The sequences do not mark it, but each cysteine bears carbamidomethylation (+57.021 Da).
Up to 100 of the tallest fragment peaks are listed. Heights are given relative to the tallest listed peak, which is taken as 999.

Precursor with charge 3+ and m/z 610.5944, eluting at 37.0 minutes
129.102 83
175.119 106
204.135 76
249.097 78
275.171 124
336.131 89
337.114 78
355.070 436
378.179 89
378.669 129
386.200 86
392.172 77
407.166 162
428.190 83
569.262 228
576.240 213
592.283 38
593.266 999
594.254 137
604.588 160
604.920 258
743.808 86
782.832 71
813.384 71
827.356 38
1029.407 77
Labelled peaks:
ion	m/z
y(1)	175.119
b(2)-NH3	249.097
b(6)-H2O++	392.172
b(7)-NH3++	428.190
y(4)	569.262
precursor-H2O+++	604.588
precursor-NH3+++	604.920
y(12)++	782.832
y(6)	827.356
y(8)	1029.407
Putative peptide: QHHNFHAMEEPCHR
Confidence in the match: very likely
PTMs: only the fixed ones | Chemical formula: C76H108N28O22S2 | Calculated monoisotopic mass: 1828.7634 Da | Intensity explained: 29% | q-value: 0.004 | Source protein: Cupin fold metalloprotein WbuC cupin domain-containing protein (PP_0748, Q88PV0) | Species: Pseudomonas putida | Precursor neutral mass: 1828.761 Da | Stretches of unproven order: Q1-H2, H3-H6, A7-M8, P11-H13

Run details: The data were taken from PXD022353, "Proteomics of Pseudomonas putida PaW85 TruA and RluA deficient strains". Organism: Pseudomonas putida KT2440. Sample details: strain: PaW85 (KT2440 isogenic); material: whole cells; genotype: truA deletion; medium: M9 glucose + casamino acids; time: mid-log phase. Digestion of the proteins employed trypsin. MS used: LTQ Orbitrap XL.